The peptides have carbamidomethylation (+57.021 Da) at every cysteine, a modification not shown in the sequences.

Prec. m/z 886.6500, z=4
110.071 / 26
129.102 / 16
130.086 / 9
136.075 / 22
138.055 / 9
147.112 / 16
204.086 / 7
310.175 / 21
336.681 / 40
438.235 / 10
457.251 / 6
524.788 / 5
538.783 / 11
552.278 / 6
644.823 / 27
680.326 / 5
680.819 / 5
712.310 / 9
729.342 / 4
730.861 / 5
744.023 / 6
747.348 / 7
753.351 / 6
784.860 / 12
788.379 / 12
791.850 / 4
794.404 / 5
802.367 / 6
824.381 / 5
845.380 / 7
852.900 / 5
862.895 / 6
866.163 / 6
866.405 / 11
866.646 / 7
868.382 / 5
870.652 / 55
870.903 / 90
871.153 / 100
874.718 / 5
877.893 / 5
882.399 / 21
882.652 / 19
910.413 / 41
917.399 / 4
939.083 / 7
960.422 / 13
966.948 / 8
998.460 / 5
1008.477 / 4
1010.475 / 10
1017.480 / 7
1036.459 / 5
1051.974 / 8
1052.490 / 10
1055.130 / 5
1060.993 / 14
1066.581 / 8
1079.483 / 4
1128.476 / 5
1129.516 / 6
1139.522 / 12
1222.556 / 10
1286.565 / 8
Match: FRRPDIQYPDATDEDITSHM[Oxidation]ESEELNGAYK
Conf.: 90%
Molecular formula: C151H227N41O56S | Theoretical neutral mass: 3542.5896 Da | Precursor neutral mass: 3542.571 Da
Interpreted peaks:
immonium H	110.071
y(1)-H2O+	129.102
y(1)-NH3+	130.086
immonium Y	136.075
y(1)+	147.112
y(2)+	310.175
b(5)++	336.681
y(4)+	438.235
b(7)++	457.251
b(8)++	538.783
y(5)+	552.278
b(10)++	644.823
y(12)++	712.310
b(12)++	730.861
b(19)+++	753.351
b(13)++	788.379
y(7)+	794.404
b(20)+++	802.367
b(21)+++	845.380
b(14)++	852.900
y(15)++	862.895
precursor-CH4SO++++	870.652
precursor-CH4SO++++ 13C	870.903
precursor-CH4SO++++ 13C2	871.153
precursor-NH3++++	882.399
precursor-NH3++++ 13C	882.652
b(15)++	910.413
b(23)+++	917.399
b(24)+++	960.422
b(16)++	966.948
b(17)-H2O++	1008.477
y(9)+	1010.475
b(17)++	1017.480
b(18)-H2O++	1051.974
b(18)-NH3++	1052.490
b(27)+++	1055.130
b(18)++	1060.993
y(20)++	1128.476
b(19)++	1129.516
y(10)+	1139.522
y(11)-CH4SO+	1222.556
y(11)+	1286.565

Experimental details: The material is from Homo sapiens. Recorded for this sample: material: urine; clinical group: healthy; extract: protein fraction (ultrafiltration retentate, digested); fraction: fraction 7-9; method: LC-MS/MS, Q Exactive. Spectra were acquired by HCD fragmentation.